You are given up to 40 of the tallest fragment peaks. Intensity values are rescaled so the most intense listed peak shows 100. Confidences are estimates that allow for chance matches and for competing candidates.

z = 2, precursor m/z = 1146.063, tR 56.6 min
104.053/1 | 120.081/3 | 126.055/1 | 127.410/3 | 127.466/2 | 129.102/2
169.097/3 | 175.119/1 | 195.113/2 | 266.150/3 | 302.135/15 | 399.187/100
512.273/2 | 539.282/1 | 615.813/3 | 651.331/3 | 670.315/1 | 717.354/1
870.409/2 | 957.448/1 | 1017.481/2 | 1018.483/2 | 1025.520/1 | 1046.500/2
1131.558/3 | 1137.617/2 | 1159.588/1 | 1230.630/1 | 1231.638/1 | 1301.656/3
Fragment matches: y4 = 399.187; y3 = 302.135; int. PA = 169.097; int. PPA = 266.150; b14 = 1301.656; immonium F = 120.081; int. PP = 195.113; y5 = 512.273; b11 = 1046.500; int. PADLAA = 539.282; b13 isotope = 1231.638; b13 = 1230.630; b12 = 1159.588; immonium M = 104.053
ID: LAVMGGFSPADLAAMAEFIPPAD
Probability correct: 0.90
Other possibilities: none
Modified residues: none
Chemical formula: C104H159N23O31S2
Theoretical neutral mass: 2290.1014 Da
Intensity explained: 83%
Bond coverage: 7 of 22
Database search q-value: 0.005
Termini: one end was not made by the enzyme
Stretches of unproven order: L1-D11, M15-F18, P21-D23

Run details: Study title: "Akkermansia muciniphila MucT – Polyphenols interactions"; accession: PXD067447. The sample material stems from Akkermansia muciniphila ATCC BAA-835. Sample details: strain: MucT (ATCC BAA-835); material: cells; medium: basal medium; treatment: vehicle control; time: 21 h. The proteins underwent trypsin digestion. Instrument: Orbitrap Exploris 480; fragmentation: HCD.